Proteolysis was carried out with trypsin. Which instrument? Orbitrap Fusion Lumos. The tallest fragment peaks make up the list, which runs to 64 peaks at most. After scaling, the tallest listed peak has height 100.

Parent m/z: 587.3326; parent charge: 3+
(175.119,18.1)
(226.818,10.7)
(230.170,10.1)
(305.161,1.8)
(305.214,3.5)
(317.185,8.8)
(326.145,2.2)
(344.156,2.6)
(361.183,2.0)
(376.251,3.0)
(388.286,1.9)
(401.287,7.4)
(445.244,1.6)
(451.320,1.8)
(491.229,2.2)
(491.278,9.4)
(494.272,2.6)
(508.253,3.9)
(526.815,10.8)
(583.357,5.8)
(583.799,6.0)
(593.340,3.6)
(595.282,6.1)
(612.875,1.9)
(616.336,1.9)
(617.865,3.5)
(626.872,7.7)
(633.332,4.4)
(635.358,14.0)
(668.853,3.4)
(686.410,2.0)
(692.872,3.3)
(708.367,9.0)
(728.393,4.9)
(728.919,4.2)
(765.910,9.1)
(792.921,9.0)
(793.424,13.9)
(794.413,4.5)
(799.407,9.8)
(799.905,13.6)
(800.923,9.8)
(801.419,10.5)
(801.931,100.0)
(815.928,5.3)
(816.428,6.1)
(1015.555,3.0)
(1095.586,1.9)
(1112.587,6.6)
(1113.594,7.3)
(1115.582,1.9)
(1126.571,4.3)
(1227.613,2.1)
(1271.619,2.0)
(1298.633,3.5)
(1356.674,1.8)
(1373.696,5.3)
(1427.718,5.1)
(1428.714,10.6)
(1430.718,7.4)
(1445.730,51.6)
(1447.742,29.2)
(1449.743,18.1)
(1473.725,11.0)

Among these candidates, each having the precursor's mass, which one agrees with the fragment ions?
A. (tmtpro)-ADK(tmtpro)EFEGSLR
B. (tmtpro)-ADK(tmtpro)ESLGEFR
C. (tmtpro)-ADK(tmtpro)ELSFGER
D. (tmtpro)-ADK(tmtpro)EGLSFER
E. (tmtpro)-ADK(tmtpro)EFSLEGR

(tmtpro)-ADK(tmtpro)ELSFGER, choice C. Matches among the b and y ions: 8 for A, 10 for B, 13 for C, 9 for D and 9 for E.

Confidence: very high, 99%
Interpreted peaks:
y1 175.119
intact tag 305.214
y3-NH3 344.156
y3 361.183
b1 376.251
y4-NH3 491.229
b2 491.278
y4 508.253
b4(2+) 526.815
b5(2+) 583.357
y5 595.282
b6-H2O(2+) 617.865
b6(2+) 626.872
y8(2+) 635.358
y9(2+) 692.872
y6 708.367
b8(2+) 728.919